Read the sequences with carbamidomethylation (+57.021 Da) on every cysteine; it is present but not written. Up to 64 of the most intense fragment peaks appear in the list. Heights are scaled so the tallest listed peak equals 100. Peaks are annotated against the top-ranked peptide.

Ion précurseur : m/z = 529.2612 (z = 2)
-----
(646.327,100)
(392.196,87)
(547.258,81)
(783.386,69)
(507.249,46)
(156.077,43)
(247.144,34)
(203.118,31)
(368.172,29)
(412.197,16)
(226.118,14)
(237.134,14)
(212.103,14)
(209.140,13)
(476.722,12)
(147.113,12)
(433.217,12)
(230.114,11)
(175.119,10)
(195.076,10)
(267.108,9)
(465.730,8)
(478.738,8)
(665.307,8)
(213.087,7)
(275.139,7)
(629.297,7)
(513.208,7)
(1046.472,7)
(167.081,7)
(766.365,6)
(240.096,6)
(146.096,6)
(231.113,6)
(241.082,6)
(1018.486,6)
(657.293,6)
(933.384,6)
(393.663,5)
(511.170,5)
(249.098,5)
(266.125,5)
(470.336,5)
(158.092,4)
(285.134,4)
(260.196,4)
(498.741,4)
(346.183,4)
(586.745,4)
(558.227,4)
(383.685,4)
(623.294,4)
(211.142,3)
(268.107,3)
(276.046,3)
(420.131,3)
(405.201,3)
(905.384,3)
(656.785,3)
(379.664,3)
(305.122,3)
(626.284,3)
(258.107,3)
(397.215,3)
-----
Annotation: 646.327 = y6, 392.196 = y7^2, 547.258 = y5, 783.386 = y7, 247.144 = a2, 412.197 = b3, 237.134 = internal-HV, 209.140 = internal-HV-CO, 433.217 = y4, 175.119 = y1, 465.730 = y8^2, 275.139 = b2, 629.297 = y6-NH3, 766.365 = y7-NH3, 158.092 = y1-NH3, 285.134 = internal-FH, 346.183 = y3, 383.685 = y7-NH3^2
Proposed sequence: [Delta:H(2)C(2)]-TFHVNSGNR
Confidence: fair
Precursor neutral mass: 1056.508 Da

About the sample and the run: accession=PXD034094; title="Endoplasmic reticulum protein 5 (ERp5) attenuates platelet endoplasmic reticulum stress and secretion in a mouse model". The sample was sourced from Mus musculus. The study asks how loss of the intracellular protein disulphide isomerase ERp5 (Pdia6) affects platelet ER stress and secretion, using mice with a platelet-specific ERp5 knockout (Pf4Cre+/ERp5fl/fl) and wild-type controls. Platelet lysates and thrombin-activated releasates were profiled by label-free proteomics. Sample details: genotype: wild type; material: platelet releasate; treatment: thrombin 0.5 U/ml; time: 5 min; sex: male. Peptides were produced with trypsin as the protease. Spectra from Q Exactive HF, fragmentation method HCD.